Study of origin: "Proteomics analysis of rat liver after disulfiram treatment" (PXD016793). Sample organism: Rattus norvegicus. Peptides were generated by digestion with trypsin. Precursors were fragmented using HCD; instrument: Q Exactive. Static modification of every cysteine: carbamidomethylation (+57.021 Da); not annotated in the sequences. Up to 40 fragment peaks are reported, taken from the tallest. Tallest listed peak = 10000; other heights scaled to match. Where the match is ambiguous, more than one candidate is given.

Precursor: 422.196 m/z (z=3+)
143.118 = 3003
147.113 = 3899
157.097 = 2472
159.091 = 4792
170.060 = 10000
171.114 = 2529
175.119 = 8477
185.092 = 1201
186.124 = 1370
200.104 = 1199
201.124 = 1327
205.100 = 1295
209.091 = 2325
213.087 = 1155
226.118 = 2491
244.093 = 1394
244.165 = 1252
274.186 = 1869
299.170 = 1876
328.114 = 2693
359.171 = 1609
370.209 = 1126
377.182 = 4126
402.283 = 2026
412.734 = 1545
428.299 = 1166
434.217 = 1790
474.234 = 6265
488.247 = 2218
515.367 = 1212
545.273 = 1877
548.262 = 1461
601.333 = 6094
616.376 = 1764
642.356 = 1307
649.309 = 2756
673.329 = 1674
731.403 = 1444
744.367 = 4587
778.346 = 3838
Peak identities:
175.119 → y1
159.091 → immonium W
778.346 → y6
649.309 → y5
274.186 → y2
434.217 → y3
548.262 → y4
What it could be:
1. WDGKETNCVR - very strong, 99%
Elemental formula: C52H81N17O18S
Share of listed intensity explained: 23%
Backbone bonds with an ion: 6 of 9
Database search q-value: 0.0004
Protein: Fatty acid-binding protein, brain (Fabp7, P55051)
Species: Rattus norvegicus